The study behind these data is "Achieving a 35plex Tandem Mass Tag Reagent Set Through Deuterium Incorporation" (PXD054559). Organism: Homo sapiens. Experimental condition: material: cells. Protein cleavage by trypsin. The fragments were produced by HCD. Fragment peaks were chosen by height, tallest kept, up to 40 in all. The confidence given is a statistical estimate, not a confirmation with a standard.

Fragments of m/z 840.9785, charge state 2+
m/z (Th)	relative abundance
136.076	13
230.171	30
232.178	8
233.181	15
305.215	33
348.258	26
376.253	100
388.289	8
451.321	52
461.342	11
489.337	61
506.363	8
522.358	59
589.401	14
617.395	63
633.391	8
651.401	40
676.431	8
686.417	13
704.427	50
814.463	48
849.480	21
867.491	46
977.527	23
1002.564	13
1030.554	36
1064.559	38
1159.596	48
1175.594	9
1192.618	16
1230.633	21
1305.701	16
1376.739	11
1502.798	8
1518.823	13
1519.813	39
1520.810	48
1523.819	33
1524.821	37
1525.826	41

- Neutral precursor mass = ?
  A neutral mass of 1679.942 Da follows from (m/z − 1.00728) × 2.

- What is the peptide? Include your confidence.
  (tmtpro)-ALQSYYEAK(tmtpro) (prob. 99%)

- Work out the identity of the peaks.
  376.253 is b1; 617.395 is b3; 489.337 is b2; 522.358 is y2; 451.321 is y1; 704.427 is b4; 1159.596 is b7; 814.463 is y4; 867.491 is b5; 651.401 is y3; 1064.559 is y6; 1030.554 is b6; 305.215 is cleaved tag; 348.258 is a1; 977.527 is y5; 849.480 is b5-H2O; 1230.633 is b8; 1305.701 is y8; 1192.618 is y7; 589.401 is a3; 136.076 is imm(Y); 686.417 is b4-H2O; 1002.564 is a6; 461.342 is a2; 1175.594 is y7-NH3; 676.431 is a4; 633.391 is y3-H2O